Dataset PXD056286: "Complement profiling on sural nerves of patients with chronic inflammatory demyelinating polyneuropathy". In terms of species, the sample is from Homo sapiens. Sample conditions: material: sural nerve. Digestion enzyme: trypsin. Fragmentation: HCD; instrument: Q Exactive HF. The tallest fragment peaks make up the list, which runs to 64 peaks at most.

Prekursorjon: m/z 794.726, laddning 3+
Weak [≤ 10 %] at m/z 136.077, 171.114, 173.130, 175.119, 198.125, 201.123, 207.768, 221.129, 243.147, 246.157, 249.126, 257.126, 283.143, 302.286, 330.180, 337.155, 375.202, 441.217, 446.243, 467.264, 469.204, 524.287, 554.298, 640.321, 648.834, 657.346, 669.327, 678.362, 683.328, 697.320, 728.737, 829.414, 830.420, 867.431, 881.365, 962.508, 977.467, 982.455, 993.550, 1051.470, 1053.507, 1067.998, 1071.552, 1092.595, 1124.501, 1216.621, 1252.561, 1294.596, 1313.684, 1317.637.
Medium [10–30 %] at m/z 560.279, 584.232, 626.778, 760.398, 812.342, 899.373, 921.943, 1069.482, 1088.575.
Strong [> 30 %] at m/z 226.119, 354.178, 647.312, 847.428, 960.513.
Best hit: VAPQQDDLDSPQQISISNAEAR (prob. 0.99)
Calculated monoisotopic mass: 2381.1459 Da
Matched intensity: 73%
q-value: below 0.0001
From protein: Laminin subunit alpha-2 (LAMA2, P24043)
Residues: 554-575
Taxon: Homo sapiens
Neutral mass: 2381.156 Da
Stretches of unproven order: V1-A2, P3-Q5, D6-L8
Fragment annotation: 175.119 -> y1; 246.157 -> y2; 375.202 -> y3; 446.243 -> y4; 560.279 -> y5; 647.312 -> y6; 760.398 -> y7; 847.428 -> y8; 960.513 -> y9; 1088.575 -> y10; 1216.621 -> y11; 1313.684 -> y12; 657.346 -> y12(2+); 171.114 -> b2; 524.287 -> b5; 867.431 -> b8; 982.455 -> b9; 1069.482 -> b10; 1294.596 -> b12; 829.414 -> y8-H2O; 1071.552 -> y10-NH3; 648.834 -> y12-NH3(2+); 1051.470 -> b10-H2O; 173.130 -> internal IS-CO; 198.125 -> internal PQ-CO; 201.123 -> internal IS; 226.119 -> internal PQ; 257.126 -> internal QQ; 354.178 -> internal PQQ; 467.264 -> internal PQQI; 469.204 -> internal PQQD; 554.298 -> internal PQQIS; 584.232 -> internal PQQDD; 697.320 -> internal PQQDDL; 830.420 -> y8-H2O 13C